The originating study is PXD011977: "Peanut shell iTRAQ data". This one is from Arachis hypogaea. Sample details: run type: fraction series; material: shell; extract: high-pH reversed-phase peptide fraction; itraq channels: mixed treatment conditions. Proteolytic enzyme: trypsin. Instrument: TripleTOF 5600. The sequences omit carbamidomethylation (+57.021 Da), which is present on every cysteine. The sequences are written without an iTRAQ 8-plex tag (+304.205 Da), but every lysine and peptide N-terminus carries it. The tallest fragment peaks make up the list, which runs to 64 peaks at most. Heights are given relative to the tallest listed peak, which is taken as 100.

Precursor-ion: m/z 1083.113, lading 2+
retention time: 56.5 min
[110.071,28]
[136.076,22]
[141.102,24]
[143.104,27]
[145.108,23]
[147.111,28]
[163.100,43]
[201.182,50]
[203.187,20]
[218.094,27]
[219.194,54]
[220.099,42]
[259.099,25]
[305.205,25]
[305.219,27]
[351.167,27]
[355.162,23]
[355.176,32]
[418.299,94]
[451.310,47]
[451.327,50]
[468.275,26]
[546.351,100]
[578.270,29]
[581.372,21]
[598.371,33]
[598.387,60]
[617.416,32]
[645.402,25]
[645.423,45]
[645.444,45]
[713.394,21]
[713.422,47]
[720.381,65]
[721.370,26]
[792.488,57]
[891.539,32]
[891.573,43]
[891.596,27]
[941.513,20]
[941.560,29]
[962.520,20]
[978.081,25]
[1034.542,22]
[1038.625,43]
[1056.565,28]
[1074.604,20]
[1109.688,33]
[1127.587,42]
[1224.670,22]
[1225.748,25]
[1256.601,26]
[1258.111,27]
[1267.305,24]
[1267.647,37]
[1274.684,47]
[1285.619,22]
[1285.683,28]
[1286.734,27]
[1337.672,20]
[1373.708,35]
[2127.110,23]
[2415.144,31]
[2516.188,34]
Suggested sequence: LQVFVFADIDDFK
Certainty: confident
Bond coverage: 11 of 12 | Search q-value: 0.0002 | Organism: Arachis hypogaea | Precursor neutral mass: 2164.211 Da | Residues the ladder does not order: I9-D10
Peak annotations:
mz,ion
418.299,b1
451.310,y1
546.351,b2
598.387,y2
645.423,b3
713.422,y3
792.488,b4
891.573,b5
941.513,y5
1038.625,b6
1056.565,y6
1074.604,p-NH3++
1109.688,b7
1127.587,y7
1224.670,b8
1373.708,y9